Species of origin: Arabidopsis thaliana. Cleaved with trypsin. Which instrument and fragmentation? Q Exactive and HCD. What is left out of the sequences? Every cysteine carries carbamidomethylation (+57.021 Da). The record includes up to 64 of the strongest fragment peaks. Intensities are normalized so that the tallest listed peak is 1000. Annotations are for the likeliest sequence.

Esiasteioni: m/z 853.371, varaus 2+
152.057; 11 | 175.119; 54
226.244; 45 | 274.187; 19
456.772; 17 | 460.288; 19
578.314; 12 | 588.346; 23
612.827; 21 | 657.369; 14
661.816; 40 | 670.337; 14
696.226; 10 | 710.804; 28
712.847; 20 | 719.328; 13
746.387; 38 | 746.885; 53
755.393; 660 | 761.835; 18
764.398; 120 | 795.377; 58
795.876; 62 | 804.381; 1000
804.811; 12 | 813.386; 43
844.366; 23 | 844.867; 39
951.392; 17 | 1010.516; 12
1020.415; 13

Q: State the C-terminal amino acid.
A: Arginine (R).

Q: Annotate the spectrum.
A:
| m/z | ion |
|---|---|
| 175.119 | y1 |
| 274.187 | y2 |
| 460.288 | y4 |
| 588.346 | y5 |
| 1010.516 | y8 |
| 710.804 | y11^2+ |
| 696.226 | b6 |
| 951.392 | b8 |
| 657.369 | y6-H3PO4 |
| 456.772 | y8-H3PO4^2+ |
| 578.314 | y10-H3PO4^2+ |
| 661.816 | y11-H3PO4^2+ |
| 719.328 | y12-H3PO4^2+ |
| 1020.415 | b9-H3PO4 |
| 804.381 | precursor-H3PO4^2+ |
| 844.366 | precursor-H2O^2+ |
| 844.867 | precursor-H2O^2+ M+1 |

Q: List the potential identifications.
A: LGDS(ph)QDRVS(ph)QSVVR
Estimated confidence: 0.99

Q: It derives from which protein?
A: Uncharacterized protein (AN1_LOCUS1855, A0A654EBN1), residues 759 to 772 (not unique: other genes encoding it, 2).

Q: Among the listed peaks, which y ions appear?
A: y1, y2, y4, y5, y8 and y11.

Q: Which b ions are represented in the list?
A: b6 and b8.